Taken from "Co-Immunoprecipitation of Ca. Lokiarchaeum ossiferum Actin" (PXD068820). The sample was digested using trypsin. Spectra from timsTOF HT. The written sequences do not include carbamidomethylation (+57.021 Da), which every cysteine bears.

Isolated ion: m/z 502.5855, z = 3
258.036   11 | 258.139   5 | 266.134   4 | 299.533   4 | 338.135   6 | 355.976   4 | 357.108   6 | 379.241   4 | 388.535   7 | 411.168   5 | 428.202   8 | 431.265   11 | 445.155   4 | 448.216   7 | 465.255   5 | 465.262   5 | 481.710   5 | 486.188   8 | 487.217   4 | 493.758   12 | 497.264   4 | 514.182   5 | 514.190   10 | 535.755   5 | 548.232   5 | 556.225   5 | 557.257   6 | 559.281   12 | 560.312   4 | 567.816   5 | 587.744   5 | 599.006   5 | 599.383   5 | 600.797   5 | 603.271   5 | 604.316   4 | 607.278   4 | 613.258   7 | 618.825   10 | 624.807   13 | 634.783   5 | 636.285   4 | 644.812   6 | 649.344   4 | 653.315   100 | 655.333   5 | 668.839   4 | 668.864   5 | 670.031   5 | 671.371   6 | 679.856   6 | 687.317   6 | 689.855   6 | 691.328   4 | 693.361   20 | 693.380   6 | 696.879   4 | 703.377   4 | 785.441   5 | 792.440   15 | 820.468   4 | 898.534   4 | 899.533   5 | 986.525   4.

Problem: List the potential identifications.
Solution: SIGMMGHVFDQKR (prob. 0.99)

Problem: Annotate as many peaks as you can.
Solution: 431.265 = y3+; 693.361 = y5+; 792.440 = y6+; 465.255 = y7++; 986.525 = y8+; 493.758 = y8++; 559.281 = y9++; 624.807 = y10++; 653.315 = y11++; 644.812 = y11-NH3++

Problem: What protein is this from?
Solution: ATP citrate synthase (NEF87_000072, A0ABY6HJT3), residues 582 to 594.

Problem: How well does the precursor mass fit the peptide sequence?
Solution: Error in ppm: +4.5 (calculated m/z 502.5832).